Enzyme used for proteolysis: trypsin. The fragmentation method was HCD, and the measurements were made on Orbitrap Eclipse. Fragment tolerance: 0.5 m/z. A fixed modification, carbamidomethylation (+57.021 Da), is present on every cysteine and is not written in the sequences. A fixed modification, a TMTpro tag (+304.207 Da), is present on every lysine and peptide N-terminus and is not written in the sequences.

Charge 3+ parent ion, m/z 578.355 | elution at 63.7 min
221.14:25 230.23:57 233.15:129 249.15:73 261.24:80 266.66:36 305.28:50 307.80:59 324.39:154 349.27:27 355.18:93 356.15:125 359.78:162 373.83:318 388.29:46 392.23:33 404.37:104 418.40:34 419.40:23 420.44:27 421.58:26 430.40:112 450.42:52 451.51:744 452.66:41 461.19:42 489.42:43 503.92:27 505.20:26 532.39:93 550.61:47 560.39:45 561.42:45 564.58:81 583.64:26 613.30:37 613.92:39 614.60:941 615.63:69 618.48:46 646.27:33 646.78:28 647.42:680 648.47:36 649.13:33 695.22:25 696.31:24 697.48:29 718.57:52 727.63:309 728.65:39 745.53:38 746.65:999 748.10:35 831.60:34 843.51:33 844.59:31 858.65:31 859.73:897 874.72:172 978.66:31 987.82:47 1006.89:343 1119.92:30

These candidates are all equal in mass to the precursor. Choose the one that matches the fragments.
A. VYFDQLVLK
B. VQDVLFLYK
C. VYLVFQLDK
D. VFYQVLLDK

The answer is VQDVLFLYK, option B.

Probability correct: 99%
What each peak is:
ion	m/z
b3++	324.39
b4++	373.83
b1	404.37
b5++	430.40
y1	451.51
y1 isotope	452.66
b6++	503.92
b2	532.39
y2	614.60
y2 isotope	615.63
b3	647.42
b3 isotope	648.47
y3	727.63
b4	746.65
b5	859.73
y4	874.72
y5	987.82
b6	1006.89
b7	1119.92